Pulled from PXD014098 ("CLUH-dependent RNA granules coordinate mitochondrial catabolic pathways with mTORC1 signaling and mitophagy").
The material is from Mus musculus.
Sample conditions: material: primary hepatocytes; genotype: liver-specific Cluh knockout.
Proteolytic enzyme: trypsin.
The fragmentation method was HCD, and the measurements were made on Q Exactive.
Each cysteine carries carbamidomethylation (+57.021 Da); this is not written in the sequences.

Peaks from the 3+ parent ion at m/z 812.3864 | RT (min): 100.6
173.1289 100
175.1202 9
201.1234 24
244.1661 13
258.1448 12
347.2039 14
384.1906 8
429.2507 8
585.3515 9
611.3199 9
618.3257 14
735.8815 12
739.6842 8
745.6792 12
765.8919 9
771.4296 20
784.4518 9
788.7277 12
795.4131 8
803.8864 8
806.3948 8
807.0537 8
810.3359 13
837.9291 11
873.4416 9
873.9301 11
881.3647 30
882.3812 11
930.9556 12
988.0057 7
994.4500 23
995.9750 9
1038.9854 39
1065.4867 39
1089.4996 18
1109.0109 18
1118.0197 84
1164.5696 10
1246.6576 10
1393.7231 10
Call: SLGTSEDSQHFTCTIWRPQGK [secure]
Modified residues: only the fixed ones | Formula: C104H159N31O35S | Monoisotopic mass: 2434.1336 Da | Protein match: Myeloid-derived growth factor (Mydgf, Q9CPT4) | Taxon: Mus musculus | Measured neutral mass: 2434.137 Da | Order taken from the database: S1-L2, S5-E6, S8-Q9, T12-I15, P18-K21
Assigned peaks: 173.1289 -> a2 | 201.1234 -> b2 | 258.1448 -> b3 | 429.2507 -> y4 | 585.3515 -> y5 | 765.8919 -> y12²⁺ | 771.4296 -> y6 | 806.3948 -> precursor-H2O³⁺ | 873.4416 -> y14²⁺ | 930.9556 -> y15²⁺ | 1038.9854 -> y17²⁺ | 1089.4996 -> y18²⁺ | 1109.0109 -> y19-H2O²⁺ | 1118.0197 -> y19²⁺ | 1246.6576 -> y10 | 1393.7231 -> y11